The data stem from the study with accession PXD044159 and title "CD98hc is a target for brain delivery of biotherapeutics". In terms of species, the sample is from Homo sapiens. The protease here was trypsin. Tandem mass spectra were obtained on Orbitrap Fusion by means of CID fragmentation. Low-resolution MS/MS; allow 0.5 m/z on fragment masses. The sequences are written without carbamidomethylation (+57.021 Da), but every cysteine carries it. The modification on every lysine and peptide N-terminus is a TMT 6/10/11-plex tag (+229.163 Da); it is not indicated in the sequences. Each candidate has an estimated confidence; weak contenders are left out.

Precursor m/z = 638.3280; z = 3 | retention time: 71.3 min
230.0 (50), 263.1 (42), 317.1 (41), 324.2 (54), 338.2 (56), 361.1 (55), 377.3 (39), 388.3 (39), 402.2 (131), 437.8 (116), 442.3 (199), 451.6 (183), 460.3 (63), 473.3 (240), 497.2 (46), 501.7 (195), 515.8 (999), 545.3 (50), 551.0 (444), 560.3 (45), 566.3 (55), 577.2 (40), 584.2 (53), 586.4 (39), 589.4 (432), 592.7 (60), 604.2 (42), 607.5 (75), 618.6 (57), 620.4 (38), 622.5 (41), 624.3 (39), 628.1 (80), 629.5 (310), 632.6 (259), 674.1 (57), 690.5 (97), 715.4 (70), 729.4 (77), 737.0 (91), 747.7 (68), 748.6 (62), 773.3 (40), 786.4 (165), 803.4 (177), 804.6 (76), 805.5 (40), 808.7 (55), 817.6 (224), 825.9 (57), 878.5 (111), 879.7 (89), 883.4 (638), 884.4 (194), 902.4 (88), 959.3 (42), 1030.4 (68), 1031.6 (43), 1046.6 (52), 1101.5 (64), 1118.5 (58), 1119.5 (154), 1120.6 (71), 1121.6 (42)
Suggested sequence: RCEQVQPGYFRPF
Conf.: 99%
Elemental formula: C84[13C]4H130N23[15N]O22S | Intensity explained: 51% | Backbone bonds with an ion: 8 of 12 | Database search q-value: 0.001 | Taxon: Homo sapiens | Precursor neutral mass: 1911.962 Da
What each peak is:
515.8 b6^2
883.4 y7
551.0 b11^3
632.6 prec-18^3
442.3 y7^2
884.4 y7 iso1
451.6 b5^2
803.4 b4
786.4 y6
402.2 y3-17 or b4^2
902.4 b5
729.4 y5
1030.4 b6
592.7 b8^2
825.9 b11^2
338.2 b3^2
566.3 y4
1031.6 b6 iso1
263.1 y2